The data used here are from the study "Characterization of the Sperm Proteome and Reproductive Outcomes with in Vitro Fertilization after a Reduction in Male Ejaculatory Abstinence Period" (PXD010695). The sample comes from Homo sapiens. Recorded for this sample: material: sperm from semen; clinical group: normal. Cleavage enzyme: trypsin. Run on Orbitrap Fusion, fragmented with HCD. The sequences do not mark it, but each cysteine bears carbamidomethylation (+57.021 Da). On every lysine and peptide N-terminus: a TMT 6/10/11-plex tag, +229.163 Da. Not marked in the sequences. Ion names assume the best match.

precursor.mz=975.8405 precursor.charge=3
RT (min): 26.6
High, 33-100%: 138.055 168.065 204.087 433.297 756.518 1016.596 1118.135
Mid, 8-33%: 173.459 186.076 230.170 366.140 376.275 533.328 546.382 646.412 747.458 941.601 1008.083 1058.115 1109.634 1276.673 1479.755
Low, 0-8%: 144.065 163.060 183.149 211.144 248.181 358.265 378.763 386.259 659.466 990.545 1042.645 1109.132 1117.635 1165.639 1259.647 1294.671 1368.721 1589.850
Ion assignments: 376.275 y1 | 433.297 y2 | 546.382 y3 | 659.466 y4 | 756.518 y5 | 378.763 y5^2 | 941.601 y7 | 1042.645 y8 | 386.259 b2 | 533.328 b3 | 646.412 b4 | 747.458 b5 | 990.545 b7 | 1276.673 b10 | 1259.647 b10-17 | 358.265 a2 | 138.055 HexNAc fragment | 144.065 HexNAc fragment | 168.065 HexNAc-2H2O | 186.076 HexNAc-H2O | 204.087 HexNAc | 366.140 HexHexNAc | 1016.596 Y0^2 | 1118.135 Y1^2 | 183.149 int PL-28 | 211.144 int PL | 230.170 cleaved tag
Leading candidate: GVFITN[Glycan:HexNAc2Hex3]ETGQPLIGK with an M+1 precursor (90%)
Modified residues: an N-glycan of composition HexNAc2Hex3 on N6
Intensity explained: 82%
From protein: Lysosomal alpha-glucosidase (GAA, P10253)
Location: 465-479
Species: Homo sapiens
Observed mass: 2924.500 Da (M+1 peak)